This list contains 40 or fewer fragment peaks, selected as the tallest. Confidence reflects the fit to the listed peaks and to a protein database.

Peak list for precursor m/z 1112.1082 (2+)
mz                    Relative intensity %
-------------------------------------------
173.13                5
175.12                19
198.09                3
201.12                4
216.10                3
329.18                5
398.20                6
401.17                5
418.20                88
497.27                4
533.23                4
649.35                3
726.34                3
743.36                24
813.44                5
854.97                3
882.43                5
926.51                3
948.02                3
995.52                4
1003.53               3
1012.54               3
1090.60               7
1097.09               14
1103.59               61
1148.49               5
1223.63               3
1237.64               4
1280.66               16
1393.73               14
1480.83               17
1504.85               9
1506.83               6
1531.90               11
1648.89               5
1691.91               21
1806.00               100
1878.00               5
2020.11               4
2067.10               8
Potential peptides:
- SLQSVGQIIGEVLRPLDNER (99%)
Calculated monoisotopic mass: 2222.2019 Da; Share of listed intensity explained: 87%; Bonds covered: 10 of 19; Precursor neutral mass: 2222.202 Da; Residues the ladder does not order: S1-L2, S4-V5, G6-I8, G10-V12, L13-R14, P15-L16, N18-E19
Peak assignments: a(2)+ 173.13; y(1)+ 175.12; int QS-H2O 198.09; b(2)+ 201.12; int QS 216.10; b(3)+ 329.18; b(4)-H2O+ 398.20; y(3)-NH3+ 401.17; y(3)+ 418.20; b(5)-H2O+ 497.27; y(4)+ 533.23; y(11)++ 649.35; y(6)-NH3+ 726.34; y(6)+ 743.36; b(8)+ 813.44; y(15)++ 854.97; y(7)-NH3+ 882.43; y(17)++ 948.02; y(8)-NH3+ 995.52; y(18)-NH3++ 1003.53; y(8)+ 1012.54; precursor-NH3++ 1103.59; y(10)-NH3+ 1223.63; y(11)-NH3+ 1280.66; y(12)-NH3+ 1393.73; b(14)+ 1480.83; y(13)-NH3+ 1506.83; y(15)-NH3+ 1691.91; b(17)+ 1806.00; y(17)-NH3+ 1878.00

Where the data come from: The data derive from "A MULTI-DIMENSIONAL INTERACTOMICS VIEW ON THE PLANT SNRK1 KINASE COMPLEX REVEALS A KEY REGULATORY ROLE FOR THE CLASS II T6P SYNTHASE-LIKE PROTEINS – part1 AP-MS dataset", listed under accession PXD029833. Species sampled: Arabidopsis thaliana. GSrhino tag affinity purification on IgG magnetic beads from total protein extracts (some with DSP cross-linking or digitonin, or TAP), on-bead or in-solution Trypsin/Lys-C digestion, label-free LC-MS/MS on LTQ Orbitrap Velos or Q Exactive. The digesting enzyme was trypsin.